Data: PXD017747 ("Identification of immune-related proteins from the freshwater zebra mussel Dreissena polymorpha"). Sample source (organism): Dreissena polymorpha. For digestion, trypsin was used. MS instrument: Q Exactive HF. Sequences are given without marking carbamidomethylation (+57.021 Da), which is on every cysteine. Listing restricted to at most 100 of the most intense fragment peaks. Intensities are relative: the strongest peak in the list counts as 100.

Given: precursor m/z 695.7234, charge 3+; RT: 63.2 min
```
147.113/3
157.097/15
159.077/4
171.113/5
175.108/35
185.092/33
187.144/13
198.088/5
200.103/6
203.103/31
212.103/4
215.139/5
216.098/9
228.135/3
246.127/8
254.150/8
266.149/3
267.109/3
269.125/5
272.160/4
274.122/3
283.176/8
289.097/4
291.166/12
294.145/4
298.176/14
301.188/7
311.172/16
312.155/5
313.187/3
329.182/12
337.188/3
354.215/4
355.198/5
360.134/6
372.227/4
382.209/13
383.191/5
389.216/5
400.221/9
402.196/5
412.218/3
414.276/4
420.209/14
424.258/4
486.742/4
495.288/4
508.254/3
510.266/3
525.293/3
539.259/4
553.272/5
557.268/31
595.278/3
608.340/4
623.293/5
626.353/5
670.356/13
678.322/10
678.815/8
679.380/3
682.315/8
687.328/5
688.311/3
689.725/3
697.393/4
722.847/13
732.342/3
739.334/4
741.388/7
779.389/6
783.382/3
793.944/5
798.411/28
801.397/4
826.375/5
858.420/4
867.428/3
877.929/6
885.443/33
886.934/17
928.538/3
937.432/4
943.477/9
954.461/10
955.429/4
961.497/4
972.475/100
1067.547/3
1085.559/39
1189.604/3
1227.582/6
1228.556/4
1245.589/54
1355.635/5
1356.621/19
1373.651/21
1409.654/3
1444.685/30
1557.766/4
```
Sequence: QTVAVGVIKEVTKEVDGQGK [90%]
Mods: none
Calculated mass: 2084.1477 Da
Cleavages seen: 8 of 19
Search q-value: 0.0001
Measured neutral mass: 2084.148 Da
Peaks accounted for:
b3-H2O: 311.172
b4-H2O: 382.209
b3: 329.182
y9-H2O: 943.477
b4: 400.221
a3: 301.188
b4-NH3: 383.191
y15 2+: 793.944
y4: 389.216
b3-NH3: 312.155
a4: 372.227
b2-H2O: 212.103
y9: 961.497
y11: 1189.604
y1: 147.113
parent-H2O 3+: 689.725
y18 2+: 928.538
Probably mixed in: TTLGGTLAQCISSGALHEGSK/3 at m/z 696.68, with b2 203.103, y3 291.166, y4 420.209, y5 557.268, y6 670.356, y7 741.388, y8 798.411, y9 885.443, y10 972.475, y11 1085.559, y12 1245.589, y13 1373.651, y14 1444.685, y15 1557.766